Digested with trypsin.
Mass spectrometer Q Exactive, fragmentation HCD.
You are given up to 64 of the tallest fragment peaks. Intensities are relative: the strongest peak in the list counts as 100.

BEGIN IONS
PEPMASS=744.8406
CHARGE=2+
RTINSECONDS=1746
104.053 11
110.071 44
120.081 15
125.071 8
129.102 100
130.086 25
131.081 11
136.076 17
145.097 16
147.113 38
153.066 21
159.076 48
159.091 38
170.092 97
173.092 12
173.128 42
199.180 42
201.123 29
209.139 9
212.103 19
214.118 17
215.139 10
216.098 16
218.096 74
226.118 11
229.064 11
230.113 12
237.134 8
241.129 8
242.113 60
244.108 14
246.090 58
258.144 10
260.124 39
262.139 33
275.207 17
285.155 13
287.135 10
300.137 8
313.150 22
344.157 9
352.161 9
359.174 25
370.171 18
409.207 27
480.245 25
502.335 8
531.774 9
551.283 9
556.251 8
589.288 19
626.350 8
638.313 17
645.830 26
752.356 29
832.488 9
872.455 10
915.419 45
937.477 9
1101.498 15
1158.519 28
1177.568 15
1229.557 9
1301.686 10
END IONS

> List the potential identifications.
TGTAGWYNSAAFDK
Certainty: 99%

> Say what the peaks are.
y1-H2O 129.102
b3-H2O 242.113
b2 159.076
y8 915.419
b3 260.124
imm W 159.091
y1 147.113
y2 262.139
y7 752.356
y10 1158.519
y3 409.207
y4 480.245
y1-NH3 130.086
b4-H2O 313.150
int. GTA-H2O 212.103
b5-H2O 370.171
y6 638.313
imm Y 136.076
y9 1101.498
imm F 120.081
int. GTA 230.113
a2 131.081
int. GTAG 287.135
y11 1229.557
y5 551.283
int. NSAA 344.157
b6-H2O 556.251

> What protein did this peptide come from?
Enoyl-[acyl-carrier-protein] reductase [NADH] (fabV, B6EHQ2), residues 83 to 96.

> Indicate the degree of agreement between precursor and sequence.
Using the theoretical m/z of 744.8413, one obtains an error of -1.0 ppm.

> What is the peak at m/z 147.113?
For m/z 147.113, the assignment is y1: the last residue (K), charge 1+.

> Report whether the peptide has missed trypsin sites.
Missed sites: 0.